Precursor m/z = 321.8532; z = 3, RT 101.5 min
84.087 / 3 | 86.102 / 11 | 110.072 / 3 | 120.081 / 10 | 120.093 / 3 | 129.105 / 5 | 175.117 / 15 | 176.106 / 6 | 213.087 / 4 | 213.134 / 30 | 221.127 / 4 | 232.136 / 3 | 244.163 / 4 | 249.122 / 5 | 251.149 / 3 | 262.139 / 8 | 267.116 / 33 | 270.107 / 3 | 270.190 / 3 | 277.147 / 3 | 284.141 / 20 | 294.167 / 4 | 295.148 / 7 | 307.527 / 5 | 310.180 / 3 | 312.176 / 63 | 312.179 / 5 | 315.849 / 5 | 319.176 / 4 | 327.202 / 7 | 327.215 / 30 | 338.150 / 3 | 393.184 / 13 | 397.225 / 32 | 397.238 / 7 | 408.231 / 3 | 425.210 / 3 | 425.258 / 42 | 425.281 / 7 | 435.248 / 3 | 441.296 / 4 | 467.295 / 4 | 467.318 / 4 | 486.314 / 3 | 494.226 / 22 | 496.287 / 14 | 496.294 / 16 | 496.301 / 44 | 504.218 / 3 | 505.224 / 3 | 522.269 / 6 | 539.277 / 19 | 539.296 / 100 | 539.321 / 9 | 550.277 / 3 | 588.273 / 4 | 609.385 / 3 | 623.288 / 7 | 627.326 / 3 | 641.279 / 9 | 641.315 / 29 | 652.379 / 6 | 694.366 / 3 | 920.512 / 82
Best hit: RIGPDLHR, probability 0.98
Monoisotopic mass: 962.5410 Da
Precursor mass error: -3.3 ppm
Intensity explained: 33%
Bonds covered: 5 of 7
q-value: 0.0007
Peak assignments:
84.087 / 3 unassigned | 86.102 / 11 unassigned | 110.072 / 3 imm H | 120.081 / 10 unassigned | 120.093 / 3 unassigned | 129.105 / 5 unassigned | 175.117 / 15 y1+ | 176.106 / 6 unassigned | 213.087 / 4 unassigned | 213.134 / 30 y3++ | 221.127 / 4 unassigned | 232.136 / 3 unassigned | 244.163 / 4 unassigned | 249.122 / 5 unassigned | 251.149 / 3 unassigned | 262.139 / 8 y4-NH3++ | 267.116 / 33 unassigned | 270.107 / 3 int GPD | 270.190 / 3 b2+ | 277.147 / 3 unassigned | 284.141 / 20 unassigned | 294.167 / 4 y2-H2O+ | 295.148 / 7 y2-NH3+ | 307.527 / 5 unassigned | 310.180 / 3 unassigned | 312.176 / 63 unassigned | 312.179 / 5 y2+ | 315.849 / 5 prec-H2O+++ | 319.176 / 4 y5++ | 327.202 / 7 unassigned | 327.215 / 30 b3+ | 338.150 / 3 unassigned | 393.184 / 13 unassigned | 397.225 / 32 unassigned | 397.238 / 7 unassigned | 408.231 / 3 y3-NH3+ | 425.210 / 3 unassigned | 425.258 / 42 y3+ | 425.281 / 7 unassigned | 435.248 / 3 unassigned | 441.296 / 4 unassigned | 467.295 / 4 unassigned | 467.318 / 4 unassigned | 486.314 / 3 unassigned | 494.226 / 22 unassigned | 496.287 / 14 unassigned | 496.294 / 16 unassigned | 496.301 / 44 unassigned | 504.218 / 3 unassigned | 505.224 / 3 unassigned | 522.269 / 6 b5-NH3+ | 539.277 / 19 unassigned | 539.296 / 100 b5+ | 539.321 / 9 unassigned | 550.277 / 3 unassigned | 588.273 / 4 unassigned | 609.385 / 3 unassigned | 623.288 / 7 unassigned | 627.326 / 3 unassigned | 641.279 / 9 unassigned | 641.315 / 29 unassigned | 652.379 / 6 b6+ | 694.366 / 3 y6+ | 920.512 / 82 unassigned

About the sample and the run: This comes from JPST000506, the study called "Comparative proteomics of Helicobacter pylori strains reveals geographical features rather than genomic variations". Conditions of this sample: organism: Helicobacter pylori. Digestion of the proteins employed trypsin.